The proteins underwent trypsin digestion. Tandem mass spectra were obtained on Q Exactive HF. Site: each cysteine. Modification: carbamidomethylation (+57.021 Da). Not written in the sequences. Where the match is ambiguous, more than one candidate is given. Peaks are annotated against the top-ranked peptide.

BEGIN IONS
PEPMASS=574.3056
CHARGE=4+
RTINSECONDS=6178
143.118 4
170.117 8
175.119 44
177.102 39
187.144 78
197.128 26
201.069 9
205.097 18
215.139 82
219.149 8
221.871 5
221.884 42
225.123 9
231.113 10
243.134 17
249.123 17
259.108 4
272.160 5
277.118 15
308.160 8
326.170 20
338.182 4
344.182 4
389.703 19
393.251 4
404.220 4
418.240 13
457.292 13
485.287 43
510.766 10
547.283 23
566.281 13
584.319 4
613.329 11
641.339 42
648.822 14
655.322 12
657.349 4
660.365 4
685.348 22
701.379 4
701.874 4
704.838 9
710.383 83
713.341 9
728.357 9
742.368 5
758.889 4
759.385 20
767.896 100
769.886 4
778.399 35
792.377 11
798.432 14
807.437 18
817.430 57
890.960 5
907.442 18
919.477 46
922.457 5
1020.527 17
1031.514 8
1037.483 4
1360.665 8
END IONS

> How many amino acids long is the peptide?
19 residues.

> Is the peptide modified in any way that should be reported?
Negative.

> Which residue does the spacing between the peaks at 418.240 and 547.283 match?
Observed 129.043, residue mass 129.043, matched to glutamate (E).

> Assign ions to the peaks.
{"175.119": "y1", "177.102": "internal GF-CO", "205.097": "internal GF", "215.139": "a2", "225.123": "b2-H2O", "243.134": "b2", "272.160": "internal TLG", "308.160": "y7+++", "326.170": "b3-H2O", "344.182": "b3", "404.220": "y6++", "418.240": "y3", "547.283": "y4", "660.365": "y5", "701.379": "y11-H2O++", "701.874": "y11-NH3++", "710.383": "y11++", "758.889": "y12-H2O++", "759.385": "y12-NH3++", "767.896": "y12++", "807.437": "y6", "817.430": "y13++", "890.960": "y14++", "919.477": "y15++", "922.457": "y7", "1037.483": "y8"}

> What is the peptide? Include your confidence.
EITLGFVDLLRDDFIEKDR
ID confidence: almost certain
Other contenders: none in contention